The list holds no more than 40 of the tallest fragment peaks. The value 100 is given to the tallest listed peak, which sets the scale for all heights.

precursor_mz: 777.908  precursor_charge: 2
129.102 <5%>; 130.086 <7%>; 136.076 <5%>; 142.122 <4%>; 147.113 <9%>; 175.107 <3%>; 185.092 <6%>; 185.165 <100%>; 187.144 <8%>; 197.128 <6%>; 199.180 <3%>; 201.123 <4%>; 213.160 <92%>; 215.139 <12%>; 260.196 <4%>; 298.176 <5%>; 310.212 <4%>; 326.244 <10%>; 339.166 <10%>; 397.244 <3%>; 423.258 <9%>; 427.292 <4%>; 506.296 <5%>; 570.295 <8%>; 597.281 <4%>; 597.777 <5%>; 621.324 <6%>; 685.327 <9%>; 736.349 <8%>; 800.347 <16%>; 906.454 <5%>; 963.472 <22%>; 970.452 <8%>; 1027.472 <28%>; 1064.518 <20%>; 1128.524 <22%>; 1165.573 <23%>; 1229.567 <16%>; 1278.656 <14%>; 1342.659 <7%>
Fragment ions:
y_1-18 129.102
y_1-17 130.086
imm. Y 136.076
y_1 147.113
a_2 185.165
internal-LT-28 187.144
internal-LT-18 197.128
b_2 213.160
internal-LT 215.139
y_2 260.196
b_3 326.244
y_3 423.258
b_4 427.292
y_4-64 506.296
y_4 570.295
y_5-64 621.324
y_5 685.327
y_6-64 736.349
y_6 800.347
y_8-64 906.454
y_9-64 963.472
y_8 970.452
y_9 1027.472
y_10-64 1064.518
y_10 1128.524
y_11-64 1165.573
y_11 1229.567
y_12-64 1278.656
y_12 1342.659
Peptide: VILTTGGIDDM(ox)YLK
How sure: 0.99
Other candidates: none in contention
Elemental formula: C69H115N15O23S
Matched intensity: 90%
Backbone bonds with an ion: 11 of 13
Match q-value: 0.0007
Cleavage: one end was not made by the enzyme
Stretches of unproven order: V1-I2, G7-I8

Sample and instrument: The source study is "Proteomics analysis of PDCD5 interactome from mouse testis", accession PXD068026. The analysed material came from Mus musculus. The study identifies proteins that interact with PDCD5 in mouse testis. PDCD5 was immunoprecipitated from wild type mouse testis and the co-purified proteins were identified by LC-MS/MS. Experimental condition: material: testis; genotype: wild type; extract: PDCD5 immunoprecipitate. enzyme=trypsin. The instrument in this experiment was Q Exactive Plus. Multiply charged fragments may be listed at their singly charged m/z, since the data were charge-deconvoluted.